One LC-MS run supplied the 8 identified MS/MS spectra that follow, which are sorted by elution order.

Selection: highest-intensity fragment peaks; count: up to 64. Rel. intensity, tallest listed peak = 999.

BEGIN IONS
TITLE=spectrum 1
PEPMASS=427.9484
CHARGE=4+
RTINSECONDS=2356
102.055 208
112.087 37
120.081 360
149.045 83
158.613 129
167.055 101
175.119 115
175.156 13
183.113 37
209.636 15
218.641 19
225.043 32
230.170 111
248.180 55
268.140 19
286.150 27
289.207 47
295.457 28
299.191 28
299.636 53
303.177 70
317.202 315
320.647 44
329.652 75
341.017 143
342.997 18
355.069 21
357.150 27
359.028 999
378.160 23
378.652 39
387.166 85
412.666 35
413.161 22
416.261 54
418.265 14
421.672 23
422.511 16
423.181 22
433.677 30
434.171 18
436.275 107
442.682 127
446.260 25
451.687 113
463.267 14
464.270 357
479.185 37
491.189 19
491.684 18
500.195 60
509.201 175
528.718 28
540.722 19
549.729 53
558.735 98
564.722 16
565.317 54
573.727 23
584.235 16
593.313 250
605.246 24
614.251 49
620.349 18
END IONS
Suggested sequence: [+229.1629]-SFEVDEDGFLQR with a calcium ion in place of two protons (+37.947 Da); the site is not settled
How sure: 90%
Fragment assignments: 175.119 is y1, 303.177 is y2, 416.261 is y3, 620.349 is y5, 387.166 is y6^2, 451.687 is y7^2, 509.201 is y8^2, 558.735 is y9^2, 317.202 is b1, 464.270 is b2, 593.313 is b3, 286.150 is y2-NH3, 378.160 is y6-H2O^2, 378.652 is y6-NH3^2, 442.682 is y7-H2O^2, 500.195 is y8-H2O^2, 549.729 is y9-H2O^2, 614.251 is y10-H2O^2, 446.260 is b2-H2O, 289.207 is a1, 436.275 is a2, 565.317 is a3, 102.055 is imm E, 112.087 is imm R-NH3, 120.081 is imm F, 230.170 is whole tag

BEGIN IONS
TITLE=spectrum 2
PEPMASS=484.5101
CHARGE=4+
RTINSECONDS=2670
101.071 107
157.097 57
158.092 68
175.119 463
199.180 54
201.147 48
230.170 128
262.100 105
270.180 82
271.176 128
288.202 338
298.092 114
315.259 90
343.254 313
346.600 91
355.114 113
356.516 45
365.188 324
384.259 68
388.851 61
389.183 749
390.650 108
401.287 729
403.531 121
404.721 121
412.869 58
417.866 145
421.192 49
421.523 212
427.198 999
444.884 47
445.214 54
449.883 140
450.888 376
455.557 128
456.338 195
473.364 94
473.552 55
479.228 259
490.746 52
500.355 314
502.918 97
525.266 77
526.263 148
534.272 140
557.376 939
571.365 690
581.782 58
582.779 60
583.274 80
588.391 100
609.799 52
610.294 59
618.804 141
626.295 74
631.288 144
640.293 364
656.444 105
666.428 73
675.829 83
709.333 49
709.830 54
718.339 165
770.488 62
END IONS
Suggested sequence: [+229.1629]-ILDQGQAGDNVGVLLR and a calcium ion in place of two protons (+37.947 Da), position not fixed by the fragments
How sure: 90%
Fragment assignments: 175.119 is y1, 288.202 is y2, 401.287 is y3, 201.147 is y3^2, 500.355 is y4, 557.376 is y5, 656.444 is y6, 770.488 is y7, 490.746 is y9^2, 526.263 is y10^2, 618.804 is y12^2, 343.254 is b1, 456.338 is b2, 571.365 is b3, 158.092 is y1-NH3, 271.176 is y2-NH3, 384.259 is y3-NH3, 581.782 is y11-NH3^2, 609.799 is y12-H2O^2, 610.294 is y12-NH3^2, 315.259 is a1, 157.097 is internal VG, 270.180 is internal GVL, 101.071 is imm Q, 230.170 is whole tag

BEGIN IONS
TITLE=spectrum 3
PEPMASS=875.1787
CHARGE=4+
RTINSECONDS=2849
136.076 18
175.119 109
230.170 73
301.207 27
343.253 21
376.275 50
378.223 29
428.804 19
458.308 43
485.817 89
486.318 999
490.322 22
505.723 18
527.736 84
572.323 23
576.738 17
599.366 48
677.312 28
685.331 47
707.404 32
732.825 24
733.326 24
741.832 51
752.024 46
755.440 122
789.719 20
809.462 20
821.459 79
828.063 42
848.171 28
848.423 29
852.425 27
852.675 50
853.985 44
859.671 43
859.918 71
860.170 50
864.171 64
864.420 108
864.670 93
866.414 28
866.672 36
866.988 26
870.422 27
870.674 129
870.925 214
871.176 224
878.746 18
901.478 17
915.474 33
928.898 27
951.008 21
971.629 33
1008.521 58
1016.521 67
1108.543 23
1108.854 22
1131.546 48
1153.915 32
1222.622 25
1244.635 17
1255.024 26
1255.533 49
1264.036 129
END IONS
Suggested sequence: [+229.1629]-AVVK[+229.1629]DPESELDC[+57.0215]VDEAIDTC[+57.0215]PAEAIVR and a calcium ion in place of two protons (+37.947 Da), position not fixed by the fragments
How sure: 90%
Fragment assignments: 175.119 is y1, 458.308 is y4, 755.440 is y7, 378.223 is y7^2, 915.474 is y8, 1016.521 is y9, 1131.546 is y10, 1244.635 is y11, 741.832 is y13^2, 928.898 is y16^2, 1264.036 is y22^2, 301.207 is b1, 428.804 is b4^2, 971.629 is b5, 486.318 is b5^2, 599.366 is b7^2, 707.404 is b9^2, 821.459 is b11^2, 901.478 is b12^2, 951.008 is b13^2, 1008.521 is b14^2, 732.825 is y13-H2O^2, 733.326 is y13-NH3^2, 1255.024 is y22-H2O^2, 1255.533 is y22-NH3^2, 870.674 is precursor-H2O^4, 870.925 is precursor-NH3^4, 230.170 is whole tag, 871.176 is precursor-NH3^4 M+1

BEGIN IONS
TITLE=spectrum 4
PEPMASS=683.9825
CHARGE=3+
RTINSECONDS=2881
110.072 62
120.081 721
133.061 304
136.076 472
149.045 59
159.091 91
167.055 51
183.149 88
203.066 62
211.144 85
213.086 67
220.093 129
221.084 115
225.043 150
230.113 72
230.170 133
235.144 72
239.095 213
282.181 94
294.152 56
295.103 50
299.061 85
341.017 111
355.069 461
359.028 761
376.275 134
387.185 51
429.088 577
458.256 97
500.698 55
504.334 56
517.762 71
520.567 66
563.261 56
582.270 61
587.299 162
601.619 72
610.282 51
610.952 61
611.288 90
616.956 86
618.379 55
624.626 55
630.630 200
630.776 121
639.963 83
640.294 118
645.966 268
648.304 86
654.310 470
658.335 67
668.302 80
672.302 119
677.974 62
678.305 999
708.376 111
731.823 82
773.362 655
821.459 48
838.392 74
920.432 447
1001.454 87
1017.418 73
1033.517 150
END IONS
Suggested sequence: [+229.1629]-NNEADFIYVEPLASSN with a calcium ion in place of two protons (+37.947 Da); the site is not settled
How sure: 90%
Fragment assignments: 133.061 is y1, 220.093 is y2, 1017.418 is y9, 458.256 is b2, 587.299 is b3, 658.335 is b4, 773.362 is b5, 920.432 is b6, 1033.517 is b7, 203.066 is y2-NH3, 677.974 is precursor-H2O^3, 678.305 is precursor-NH3^3, 183.149 is internal PL-CO, 211.144 is internal PL, 282.181 is internal PLA, 120.081 is imm F, 136.076 is imm Y, 230.170 is whole tag

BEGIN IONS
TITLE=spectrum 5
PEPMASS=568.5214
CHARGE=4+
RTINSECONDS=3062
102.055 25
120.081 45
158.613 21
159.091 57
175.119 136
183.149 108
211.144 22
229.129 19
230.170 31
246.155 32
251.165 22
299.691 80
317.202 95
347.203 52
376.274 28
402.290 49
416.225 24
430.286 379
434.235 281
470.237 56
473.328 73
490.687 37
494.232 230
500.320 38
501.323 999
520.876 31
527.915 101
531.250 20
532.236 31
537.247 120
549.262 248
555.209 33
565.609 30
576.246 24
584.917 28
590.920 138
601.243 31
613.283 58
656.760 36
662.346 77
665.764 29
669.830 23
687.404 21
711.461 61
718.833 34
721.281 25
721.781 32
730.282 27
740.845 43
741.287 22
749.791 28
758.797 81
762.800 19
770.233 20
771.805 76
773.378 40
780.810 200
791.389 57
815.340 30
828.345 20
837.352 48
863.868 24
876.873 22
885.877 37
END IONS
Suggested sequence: [+229.1629]-SLAPITEEAWDEIDSTAR and a calcium ion in place of two protons (+37.947 Da), position not fixed by the fragments
How sure: 90%
Fragment assignments: 175.119 is y1, 246.155 is y2, 347.203 is y3, 434.235 is y4, 549.262 is y5, 662.346 is y6, 791.389 is y7, 665.764 is y11^2, 730.282 is y12^2, 780.810 is y13^2, 837.352 is y14^2, 885.877 is y15^2, 317.202 is b1, 430.286 is b2, 501.323 is b3, 711.461 is b5, 229.129 is y2-NH3, 416.225 is y4-H2O, 531.250 is y5-H2O, 532.236 is y5-NH3, 773.378 is y7-H2O, 656.760 is y11-H2O^2, 721.281 is y12-H2O^2, 771.805 is y13-H2O^2, 828.345 is y14-H2O^2, 876.873 is y15-H2O^2, 402.290 is a2, 473.328 is a3, 183.149 is internal PI-CO, 211.144 is internal PI, 102.055 is imm E, 159.091 is imm W, 230.170 is whole tag, 721.781 is y12-H2O^2 M+1

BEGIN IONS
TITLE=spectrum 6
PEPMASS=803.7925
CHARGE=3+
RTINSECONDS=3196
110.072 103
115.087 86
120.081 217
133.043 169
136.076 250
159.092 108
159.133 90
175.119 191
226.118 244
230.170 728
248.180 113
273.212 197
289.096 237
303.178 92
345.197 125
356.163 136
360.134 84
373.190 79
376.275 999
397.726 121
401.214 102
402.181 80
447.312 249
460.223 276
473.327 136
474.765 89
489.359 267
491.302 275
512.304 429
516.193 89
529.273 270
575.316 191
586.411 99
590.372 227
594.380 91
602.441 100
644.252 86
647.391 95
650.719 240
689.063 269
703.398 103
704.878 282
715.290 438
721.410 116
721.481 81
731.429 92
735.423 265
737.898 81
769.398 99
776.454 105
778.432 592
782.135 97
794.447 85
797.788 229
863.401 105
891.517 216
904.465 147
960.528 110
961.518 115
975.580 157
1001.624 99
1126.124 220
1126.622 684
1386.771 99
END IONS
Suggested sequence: [+229.1629]-DDMK[+229.1629]PILDEAAQIIK[+229.1629] with a sodium ion in place of a proton (+21.982 Da); the site is not settled
How sure: 90%
Fragment assignments: 376.275 is y1, 489.359 is y2, 602.441 is y3, 512.304 is y7^2, 731.429 is y11^2, 975.580 is y13^2, 650.719 is y13^3, 689.063 is y14^3, 345.197 is b1, 460.223 is b2, 474.765 is b4^2, 1386.771 is b8, 769.398 is b9^2, 904.465 is b12^2, 797.788 is precursor-H2O^3, 230.170 is whole tag

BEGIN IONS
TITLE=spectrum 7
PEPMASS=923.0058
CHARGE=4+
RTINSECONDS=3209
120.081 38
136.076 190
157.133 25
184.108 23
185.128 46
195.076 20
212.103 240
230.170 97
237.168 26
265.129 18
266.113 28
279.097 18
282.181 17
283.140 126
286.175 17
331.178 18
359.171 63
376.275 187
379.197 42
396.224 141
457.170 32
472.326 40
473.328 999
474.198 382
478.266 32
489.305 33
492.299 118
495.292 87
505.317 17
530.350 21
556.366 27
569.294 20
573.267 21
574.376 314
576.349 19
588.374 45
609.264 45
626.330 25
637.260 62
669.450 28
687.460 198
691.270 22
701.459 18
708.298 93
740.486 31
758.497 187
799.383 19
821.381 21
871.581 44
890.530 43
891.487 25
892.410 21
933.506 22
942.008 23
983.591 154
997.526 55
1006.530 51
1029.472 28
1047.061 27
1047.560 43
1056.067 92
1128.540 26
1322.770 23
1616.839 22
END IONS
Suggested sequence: NPALVMK[+229.1629]PIETQTETEVPNFDYAIALTPK[+229.1629]
How sure: 99%
Elemental formula: C162[13C]8H272N36[15N]2O50S; Mass error: +2.8 ppm
Fragment assignments: 376.275 is y1, 473.328 is y2, 237.168 is y2^2, 574.376 is y3, 687.460 is y4, 758.497 is y5, 871.581 is y6, 212.103 is b2, 283.140 is b3, 396.224 is b4, 495.292 is b5, 626.330 is b6, 983.591 is b7, 492.299 is b7^2, 1322.770 is b10, 891.487 is b14^2, 942.008 is b15^2, 1006.530 is b16^2, 1056.067 is b17^2, 556.366 is y3-H2O, 669.450 is y4-H2O, 740.486 is y5-H2O, 195.076 is b2-NH3, 265.129 is b3-H2O, 266.113 is b3-NH3, 379.197 is b4-NH3, 478.266 is b5-NH3, 997.526 is b16-H2O^2, 1047.061 is b17-H2O^2, 1047.560 is b17-NH3^2, 184.108 is a2, 157.133 is internal AL-CO, 185.128 is internal AL, 279.097 is internal DY, 282.181 is internal PAL, 286.175 is internal ALT, 359.171 is internal PNF, 474.198 is internal PNFD, 489.305 is internal MK[+229.1629], 569.294 is internal PIETQ, 588.374 is internal VMK[+229.1629], 637.260 is internal PNFDY, 701.459 is internal LVMK[+229.1629], 708.298 is internal PNFDYA, 120.081 is imm F, 136.076 is imm Y, 230.170 is whole tag

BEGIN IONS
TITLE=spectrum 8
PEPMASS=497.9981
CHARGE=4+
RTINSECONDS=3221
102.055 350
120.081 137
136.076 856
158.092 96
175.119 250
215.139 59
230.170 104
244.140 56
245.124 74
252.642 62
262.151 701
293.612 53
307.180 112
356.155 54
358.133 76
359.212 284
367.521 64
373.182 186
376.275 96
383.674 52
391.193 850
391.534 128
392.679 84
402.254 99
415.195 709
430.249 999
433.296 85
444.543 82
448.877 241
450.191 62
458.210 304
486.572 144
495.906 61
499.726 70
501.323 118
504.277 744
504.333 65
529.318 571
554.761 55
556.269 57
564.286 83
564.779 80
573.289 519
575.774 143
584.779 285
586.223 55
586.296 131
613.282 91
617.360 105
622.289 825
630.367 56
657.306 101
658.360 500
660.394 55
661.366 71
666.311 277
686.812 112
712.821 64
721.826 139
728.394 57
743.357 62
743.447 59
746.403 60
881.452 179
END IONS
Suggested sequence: [+229.1629]-EAVEYGLVDEILESR with a calcium ion in place of two protons (+37.947 Da) (unlocalised)
How sure: 90%
Fragment assignments: 175.119 is y1, 262.151 is y2, 391.193 is y3, 504.277 is y4, 252.642 is y4^2, 617.360 is y5, 746.403 is y6, 450.191 is y7^2, 499.726 is y8^2, 556.269 is y9^2, 584.779 is y10^2, 666.311 is y11^2, 359.212 is b1, 430.249 is b2, 529.318 is b3, 658.360 is b4, 158.092 is y1-NH3, 244.140 is y2-H2O, 245.124 is y2-NH3, 373.182 is y3-H2O, 728.394 is y6-H2O, 575.774 is y10-H2O^2, 657.306 is y11-H2O^2, 721.826 is y12-H2O^2, 402.254 is a2, 501.323 is a3, 630.367 is a4, 102.055 is imm E, 136.076 is imm Y, 230.170 is whole tag

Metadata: Source organism: Oceanidesulfovibrio marinus. The protease used was trypsin. Mass spectrometer Q Exactive Plus, fragmentation HCD.